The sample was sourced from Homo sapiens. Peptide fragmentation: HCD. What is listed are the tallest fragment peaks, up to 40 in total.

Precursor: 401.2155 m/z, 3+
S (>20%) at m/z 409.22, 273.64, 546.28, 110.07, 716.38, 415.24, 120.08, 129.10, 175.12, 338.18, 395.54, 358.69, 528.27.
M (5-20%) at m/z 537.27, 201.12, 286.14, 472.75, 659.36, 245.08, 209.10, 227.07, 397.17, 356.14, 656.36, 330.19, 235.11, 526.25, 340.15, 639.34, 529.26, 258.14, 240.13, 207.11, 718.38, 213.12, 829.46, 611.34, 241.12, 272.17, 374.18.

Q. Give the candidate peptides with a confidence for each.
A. KEDLGLHAYR
How sure: secure

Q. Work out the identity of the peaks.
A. 409.22 y3, 273.64 y4^2+, 546.28 y4, 110.07 immonium H, 716.38 y6, 415.24 y7^2+, 175.12 y1, 338.18 y2, 395.54 prec-NH3^3+, 358.69 y6^2+, 528.27 y9-H2O^2+, 537.27 y9^2+, 286.14 int(DLG), 472.75 y8^2+, 659.36 y5, 245.08 int(ED), 209.10 int(HA), 227.07 int(ED-H2O), 356.14 b3-NH3, 656.36 b6, 330.19 y5^2+, 235.11 int(AY), 526.25 b5-NH3, 639.34 b6-NH3, 258.14 b2, 240.13 b2-H2O, 207.11 int(AY-CO), 829.46 y7, 241.12 b2-NH3

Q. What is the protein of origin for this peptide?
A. Protein sprouty homolog 2 (SPRY2, O43597), residues 168 to 177.

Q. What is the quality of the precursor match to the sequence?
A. Theoretical m/z 401.2157; mass error -0.4 ppm.